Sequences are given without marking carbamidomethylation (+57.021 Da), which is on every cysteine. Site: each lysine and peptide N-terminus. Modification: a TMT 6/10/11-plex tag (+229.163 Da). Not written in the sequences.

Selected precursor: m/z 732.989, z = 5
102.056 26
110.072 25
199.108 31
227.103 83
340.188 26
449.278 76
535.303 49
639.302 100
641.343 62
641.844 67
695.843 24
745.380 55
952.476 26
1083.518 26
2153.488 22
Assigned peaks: 449.278 y5++, 535.303 y7++ +GD, 641.343 y9++ +PD, 952.476 b6, 1083.518 b7 +M, 639.302 b9++ +HG, 695.843 b10++ +I, 745.380 b11++ +V, 199.108 internal EP-CO, 227.103 internal EP, 340.188 internal PEI, 102.056 immonium E, 110.072 immonium H, 641.844 y9++ isotope
Top hit: YASICQMHGIVPIVEPEILPDGDHDLKR
Assignment confidence: very likely
Mods: only the fixed ones; Elemental formula: C157[13C]8H264N40[15N]2O47S2; Intensity explained: 97%; Cleavages seen: 8 of 27; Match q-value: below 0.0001; Order not shown by the fragments: Y1-Q6, H8-G9, P12-L19, P20-D21, G22-D23, H24-R28

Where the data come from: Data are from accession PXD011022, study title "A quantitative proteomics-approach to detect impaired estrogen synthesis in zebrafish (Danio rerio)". The sample was taken from Danio rerio. The digest was prepared with trypsin. The experiment used Q Exactive as its mass spectrometer.